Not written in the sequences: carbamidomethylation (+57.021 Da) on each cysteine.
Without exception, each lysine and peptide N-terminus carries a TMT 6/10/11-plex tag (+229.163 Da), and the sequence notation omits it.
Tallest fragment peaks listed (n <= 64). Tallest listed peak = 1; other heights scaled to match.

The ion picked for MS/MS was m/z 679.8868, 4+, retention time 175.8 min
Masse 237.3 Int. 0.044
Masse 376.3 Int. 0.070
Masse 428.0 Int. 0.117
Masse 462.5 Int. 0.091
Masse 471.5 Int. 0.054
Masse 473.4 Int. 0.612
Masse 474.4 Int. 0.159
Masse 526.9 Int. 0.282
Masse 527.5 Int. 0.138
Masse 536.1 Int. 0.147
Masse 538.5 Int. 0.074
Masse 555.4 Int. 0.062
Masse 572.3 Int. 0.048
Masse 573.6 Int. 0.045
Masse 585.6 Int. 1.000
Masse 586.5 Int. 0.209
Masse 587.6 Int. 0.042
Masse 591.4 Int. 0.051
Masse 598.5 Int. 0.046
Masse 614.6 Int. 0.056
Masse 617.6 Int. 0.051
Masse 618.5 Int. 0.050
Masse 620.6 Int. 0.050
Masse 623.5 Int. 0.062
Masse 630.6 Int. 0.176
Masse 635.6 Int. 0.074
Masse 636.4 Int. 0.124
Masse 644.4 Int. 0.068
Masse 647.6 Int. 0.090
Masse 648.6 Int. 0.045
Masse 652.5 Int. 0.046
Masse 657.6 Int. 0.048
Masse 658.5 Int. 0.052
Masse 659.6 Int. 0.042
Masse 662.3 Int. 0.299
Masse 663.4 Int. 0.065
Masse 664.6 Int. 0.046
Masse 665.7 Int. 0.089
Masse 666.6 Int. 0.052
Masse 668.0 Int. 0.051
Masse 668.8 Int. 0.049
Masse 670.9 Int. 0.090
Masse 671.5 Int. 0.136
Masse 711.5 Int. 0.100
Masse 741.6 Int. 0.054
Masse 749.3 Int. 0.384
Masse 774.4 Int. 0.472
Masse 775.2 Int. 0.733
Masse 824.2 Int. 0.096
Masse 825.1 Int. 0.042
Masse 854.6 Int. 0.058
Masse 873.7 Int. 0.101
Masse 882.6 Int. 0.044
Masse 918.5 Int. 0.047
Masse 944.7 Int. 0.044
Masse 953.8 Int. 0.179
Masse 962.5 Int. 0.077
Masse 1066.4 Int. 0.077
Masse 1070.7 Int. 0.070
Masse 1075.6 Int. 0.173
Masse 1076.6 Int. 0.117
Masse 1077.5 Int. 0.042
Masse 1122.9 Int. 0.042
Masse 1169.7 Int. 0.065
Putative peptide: ALVDILSEVPESMFQEILPK [fairly confident]
Modified residues: only the fixed ones | Mass error: +0.2 ppm | From protein: Myb-binding protein 1A (Mybbp1a, Q7TPV4) | Residues: 178-197 | Species: Mus musculus | Observed mass: 2715.518 Da | Residues whose order the peaks leave open: A1-I5, S7-E8, P10-L18
Annotated peaks: {"237.3": "y2++", "376.3": "y1+", "428.0": "b6++", "473.4": "y2+", "474.4": "y2+ isotope", "536.1": "b8++", "585.6": "b9++", "741.6": "b5+", "774.4": "y11++", "824.2": "y12++", "854.6": "b6+", "1070.7": "b8+", "1169.7": "b9+"}

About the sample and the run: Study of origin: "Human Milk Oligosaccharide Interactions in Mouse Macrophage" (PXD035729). organism=Mus musculus. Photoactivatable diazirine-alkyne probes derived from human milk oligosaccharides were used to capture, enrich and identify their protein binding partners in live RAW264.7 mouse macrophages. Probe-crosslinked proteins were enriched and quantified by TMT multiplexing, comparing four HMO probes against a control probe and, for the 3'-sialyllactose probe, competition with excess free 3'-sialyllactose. Conditions of this sample: strain: RAW 264.7; material: macrophage cells; extract: streptavidin enrichment of probe-crosslinked proteins. The enzyme used for digestion was trypsin. MS/MS fragmentation: CID. Fragment masses are of low resolution, good to about 0.5 m/z.